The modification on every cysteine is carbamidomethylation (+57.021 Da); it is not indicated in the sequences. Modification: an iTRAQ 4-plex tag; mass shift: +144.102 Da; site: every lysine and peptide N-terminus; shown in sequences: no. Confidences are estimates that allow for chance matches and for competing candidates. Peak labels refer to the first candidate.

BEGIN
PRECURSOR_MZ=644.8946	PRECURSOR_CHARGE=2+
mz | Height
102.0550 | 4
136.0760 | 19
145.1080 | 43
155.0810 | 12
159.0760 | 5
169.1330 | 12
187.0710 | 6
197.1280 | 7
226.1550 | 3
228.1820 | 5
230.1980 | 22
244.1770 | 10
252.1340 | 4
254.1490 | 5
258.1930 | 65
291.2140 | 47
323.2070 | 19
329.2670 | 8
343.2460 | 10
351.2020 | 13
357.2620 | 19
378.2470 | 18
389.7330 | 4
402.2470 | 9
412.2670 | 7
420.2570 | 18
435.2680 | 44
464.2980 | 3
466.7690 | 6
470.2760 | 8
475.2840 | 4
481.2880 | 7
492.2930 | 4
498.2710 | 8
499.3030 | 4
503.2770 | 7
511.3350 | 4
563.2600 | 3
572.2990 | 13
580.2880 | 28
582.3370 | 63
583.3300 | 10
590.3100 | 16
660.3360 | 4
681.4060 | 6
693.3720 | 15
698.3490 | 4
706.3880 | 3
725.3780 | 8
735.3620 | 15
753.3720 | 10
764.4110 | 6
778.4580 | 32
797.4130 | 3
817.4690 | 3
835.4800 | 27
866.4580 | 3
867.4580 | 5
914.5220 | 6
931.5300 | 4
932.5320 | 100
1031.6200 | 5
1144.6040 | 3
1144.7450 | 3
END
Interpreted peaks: y1 +K (291.2140), y2 +S (378.2470), y3 +G (435.2680), y4 +F (582.3370), y5 +V (681.4060), y6 +P (778.4580), y6^2 (389.7330), y7 +G (835.4800), y8 +P (932.5320), y8^2 (466.7690), b1 +L (258.1930), b2 +V (357.2620), b4 +PG (511.3350), y7-18 (817.4690), y8-18 (914.5220), a1 (230.1980), a2 (329.2670), int(PG) (155.0810), int(VP-28) (169.1330), int(VP) (197.1280), int(PGP) (252.1340), int(VPG) (254.1490), int(VPGP) (351.2020), int(PGPVF) (498.2710), intact tag (145.1080)
Interpretation: LVPGPVFGSK
Match confidence: 0.99
Modifications: only the fixed ones | Elemental formula: C56[13C]6H101N13[15N]2O14 | Calculated monoisotopic mass: 1287.7794 Da | Mass error: -3.7 ppm | Intensity explained: 65% | Bonds covered: 9 of 9 | From protein: Vesicular integral-membrane protein VIP36 (Lman2, Q9DBH5) | Protein positions: 144-153 | Taxon: Mus musculus | Neutral mass: 1287.775 Da | Order not fixed by the main ion series: none

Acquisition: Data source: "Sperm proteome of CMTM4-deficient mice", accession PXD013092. Sample species: Mus musculus. The sample: material: sperm; itraq mix: Cmtm4 knockout and wild type. Proteolysis was carried out with trypsin. Tandem mass spectra were obtained on Q Exactive.